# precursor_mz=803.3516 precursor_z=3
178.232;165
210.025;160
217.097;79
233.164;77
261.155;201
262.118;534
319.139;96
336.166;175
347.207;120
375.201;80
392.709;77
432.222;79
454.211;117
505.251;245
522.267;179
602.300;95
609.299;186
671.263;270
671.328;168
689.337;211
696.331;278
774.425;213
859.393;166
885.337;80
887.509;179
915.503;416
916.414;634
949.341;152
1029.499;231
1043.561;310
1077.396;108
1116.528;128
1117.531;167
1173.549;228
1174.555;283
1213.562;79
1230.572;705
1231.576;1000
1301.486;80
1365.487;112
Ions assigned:
336.166,b6-H2O(2+)
392.709,b7-H2O(2+)
454.211,y3
505.251,b4
602.300,b5
671.263,y5
671.328,b6-H2O
689.337,b6
885.337,y7-CH4SO
887.509,a8
915.503,b8
949.341,y7
1043.561,b9
1077.396,y8
1301.486,y10-CH4SO
1365.487,y10
Proposed peptides:
1. RYANPSLLQC(+57.02)QQMM(+15.99)GC(+57.02)C(+57.02)FK: 65%
2. RYANPSLLQC(+57.02)QQM(+15.99)MGC(+57.02)C(+57.02)FK: 35%
Measured neutral mass: 2407.033 Da

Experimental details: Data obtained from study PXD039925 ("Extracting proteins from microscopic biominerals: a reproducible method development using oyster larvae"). Biological source: Magallana hongkongensis. Sample details: material: larval shell; time: larva. Digestion: trypsin. Note that the data were acquired on Orbitrap Fusion Lumos with HCD fragmentation.